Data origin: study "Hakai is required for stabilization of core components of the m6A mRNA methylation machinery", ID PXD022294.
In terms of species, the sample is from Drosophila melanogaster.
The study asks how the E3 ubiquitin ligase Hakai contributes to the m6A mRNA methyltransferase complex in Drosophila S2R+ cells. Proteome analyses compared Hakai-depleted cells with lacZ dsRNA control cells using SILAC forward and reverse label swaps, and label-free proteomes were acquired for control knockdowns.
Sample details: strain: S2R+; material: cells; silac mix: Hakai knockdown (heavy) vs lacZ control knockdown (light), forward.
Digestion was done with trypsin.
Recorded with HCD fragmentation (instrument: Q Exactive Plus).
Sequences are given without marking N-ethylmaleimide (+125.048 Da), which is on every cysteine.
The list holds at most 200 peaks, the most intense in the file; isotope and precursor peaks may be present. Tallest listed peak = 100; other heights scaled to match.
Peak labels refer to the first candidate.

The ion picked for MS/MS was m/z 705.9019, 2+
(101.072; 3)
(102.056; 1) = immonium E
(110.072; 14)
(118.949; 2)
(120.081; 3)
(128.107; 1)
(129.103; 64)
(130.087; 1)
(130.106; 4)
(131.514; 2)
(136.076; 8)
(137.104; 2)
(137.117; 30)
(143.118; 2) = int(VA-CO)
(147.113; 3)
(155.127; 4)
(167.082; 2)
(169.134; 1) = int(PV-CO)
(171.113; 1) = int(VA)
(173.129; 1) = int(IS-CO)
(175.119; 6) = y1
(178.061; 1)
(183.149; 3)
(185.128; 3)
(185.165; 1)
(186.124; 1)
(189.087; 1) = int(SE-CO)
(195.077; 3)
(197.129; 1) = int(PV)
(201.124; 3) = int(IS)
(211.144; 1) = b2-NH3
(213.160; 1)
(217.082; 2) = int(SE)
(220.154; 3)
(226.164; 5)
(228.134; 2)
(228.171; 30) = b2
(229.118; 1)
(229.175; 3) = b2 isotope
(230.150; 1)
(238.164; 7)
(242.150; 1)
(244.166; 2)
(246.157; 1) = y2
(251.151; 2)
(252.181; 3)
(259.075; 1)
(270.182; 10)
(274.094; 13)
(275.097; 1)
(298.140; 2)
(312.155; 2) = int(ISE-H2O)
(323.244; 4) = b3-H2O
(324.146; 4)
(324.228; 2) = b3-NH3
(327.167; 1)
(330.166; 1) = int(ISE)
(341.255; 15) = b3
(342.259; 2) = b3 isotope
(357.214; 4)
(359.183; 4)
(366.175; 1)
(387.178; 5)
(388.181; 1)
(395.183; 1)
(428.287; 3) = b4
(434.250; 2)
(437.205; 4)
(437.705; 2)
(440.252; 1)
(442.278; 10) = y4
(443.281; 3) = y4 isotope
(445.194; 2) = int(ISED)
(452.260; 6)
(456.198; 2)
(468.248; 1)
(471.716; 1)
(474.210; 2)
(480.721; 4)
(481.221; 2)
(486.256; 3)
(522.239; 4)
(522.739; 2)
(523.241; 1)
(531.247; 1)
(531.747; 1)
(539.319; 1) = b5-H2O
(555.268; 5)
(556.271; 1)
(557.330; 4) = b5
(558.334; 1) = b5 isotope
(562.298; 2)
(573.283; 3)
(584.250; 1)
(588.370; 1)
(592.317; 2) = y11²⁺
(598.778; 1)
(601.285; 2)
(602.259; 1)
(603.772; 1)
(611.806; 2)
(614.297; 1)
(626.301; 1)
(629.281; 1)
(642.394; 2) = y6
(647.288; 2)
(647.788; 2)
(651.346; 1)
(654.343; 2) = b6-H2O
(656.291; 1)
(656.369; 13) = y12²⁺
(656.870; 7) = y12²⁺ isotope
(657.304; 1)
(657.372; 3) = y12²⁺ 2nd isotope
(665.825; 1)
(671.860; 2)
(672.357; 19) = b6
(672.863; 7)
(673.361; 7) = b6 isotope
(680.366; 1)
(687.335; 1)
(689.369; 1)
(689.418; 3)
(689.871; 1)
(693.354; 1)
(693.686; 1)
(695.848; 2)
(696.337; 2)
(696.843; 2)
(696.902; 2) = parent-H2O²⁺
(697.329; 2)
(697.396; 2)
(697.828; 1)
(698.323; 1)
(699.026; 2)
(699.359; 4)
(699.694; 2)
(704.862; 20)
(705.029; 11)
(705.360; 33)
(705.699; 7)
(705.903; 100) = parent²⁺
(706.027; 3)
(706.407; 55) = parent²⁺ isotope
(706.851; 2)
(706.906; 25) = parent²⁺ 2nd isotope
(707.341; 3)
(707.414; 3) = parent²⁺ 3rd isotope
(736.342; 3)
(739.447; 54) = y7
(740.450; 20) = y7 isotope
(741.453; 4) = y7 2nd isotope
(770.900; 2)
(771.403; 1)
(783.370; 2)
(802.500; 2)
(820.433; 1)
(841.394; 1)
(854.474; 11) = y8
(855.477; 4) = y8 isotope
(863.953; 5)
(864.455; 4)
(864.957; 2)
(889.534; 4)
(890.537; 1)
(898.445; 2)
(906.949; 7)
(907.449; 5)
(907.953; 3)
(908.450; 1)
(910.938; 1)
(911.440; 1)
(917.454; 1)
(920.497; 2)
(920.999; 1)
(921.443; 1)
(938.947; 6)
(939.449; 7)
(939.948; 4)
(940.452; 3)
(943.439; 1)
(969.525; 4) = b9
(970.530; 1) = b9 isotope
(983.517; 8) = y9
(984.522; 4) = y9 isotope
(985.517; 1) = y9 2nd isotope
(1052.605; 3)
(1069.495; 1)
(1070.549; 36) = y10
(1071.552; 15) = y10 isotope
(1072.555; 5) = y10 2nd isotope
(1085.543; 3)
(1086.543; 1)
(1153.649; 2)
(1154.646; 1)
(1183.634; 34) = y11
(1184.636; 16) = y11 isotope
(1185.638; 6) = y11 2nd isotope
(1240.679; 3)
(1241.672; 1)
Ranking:
#1 VKISEDPSLPVAR - near certain, 99%
Mods: none; Calculated monoisotopic mass: 1409.7878 Da; Bonds covered: 10 of 12; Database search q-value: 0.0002; Source protein: Asparagine--tRNA ligase, cytoplasmic (AsnRS, Q9V434); Taxon: Drosophila melanogaster